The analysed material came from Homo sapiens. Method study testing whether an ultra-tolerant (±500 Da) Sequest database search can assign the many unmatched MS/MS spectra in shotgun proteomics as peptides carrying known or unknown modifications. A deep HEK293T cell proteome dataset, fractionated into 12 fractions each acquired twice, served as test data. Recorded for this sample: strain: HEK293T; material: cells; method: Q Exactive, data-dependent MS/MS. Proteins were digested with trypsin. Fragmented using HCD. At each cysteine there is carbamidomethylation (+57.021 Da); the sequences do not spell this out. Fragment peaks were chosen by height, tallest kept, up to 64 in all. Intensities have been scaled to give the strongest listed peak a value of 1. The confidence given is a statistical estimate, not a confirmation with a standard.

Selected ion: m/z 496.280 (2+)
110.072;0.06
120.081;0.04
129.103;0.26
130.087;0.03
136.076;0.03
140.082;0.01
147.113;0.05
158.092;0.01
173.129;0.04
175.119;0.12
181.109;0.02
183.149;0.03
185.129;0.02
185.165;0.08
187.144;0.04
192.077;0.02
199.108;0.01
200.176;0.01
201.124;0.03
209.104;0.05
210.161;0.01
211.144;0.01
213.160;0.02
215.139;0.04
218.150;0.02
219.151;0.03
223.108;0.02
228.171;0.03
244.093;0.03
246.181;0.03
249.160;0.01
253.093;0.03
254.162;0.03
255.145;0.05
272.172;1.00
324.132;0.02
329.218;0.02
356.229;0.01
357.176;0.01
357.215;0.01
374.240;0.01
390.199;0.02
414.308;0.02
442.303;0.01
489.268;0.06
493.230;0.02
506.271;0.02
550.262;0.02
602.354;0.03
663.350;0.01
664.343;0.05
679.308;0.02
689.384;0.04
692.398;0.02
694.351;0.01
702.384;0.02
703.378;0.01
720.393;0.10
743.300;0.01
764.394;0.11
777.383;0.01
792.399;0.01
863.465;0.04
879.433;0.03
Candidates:
  KVTIYDPR - fairly high
Calculated monoisotopic mass: 990.5498 Da | Matched intensity: 59% | Cleavages seen: 6 of 7 | Protein match: F-box/WD repeat-containing protein 9 (FBXW9, Q5XUX1) | Residues: 287-294 | Taxon: Homo sapiens | Order not fixed by the main ion series: Y5-D6
Fragment annotation: 136.076 immonium Y, 158.092 y1-NH3, 173.129 int(VT-CO), 175.119 y1, 187.144 int(TI-CO), 200.176 a2, 201.124 int(VT), 210.161 b2-H2O, 211.144 b2-NH3, 215.139 int(TI), 228.171 b2, 254.162 y2-H2O, 255.145 y2-NH3, 272.172 y2, 329.218 b3, 414.308 a4, 442.303 b4, 493.230 int(TIYD), 550.262 y4, 663.350 y5, 692.398 a6, 702.384 b6-H2O, 720.393 b6, 764.394 y6, 863.465 y7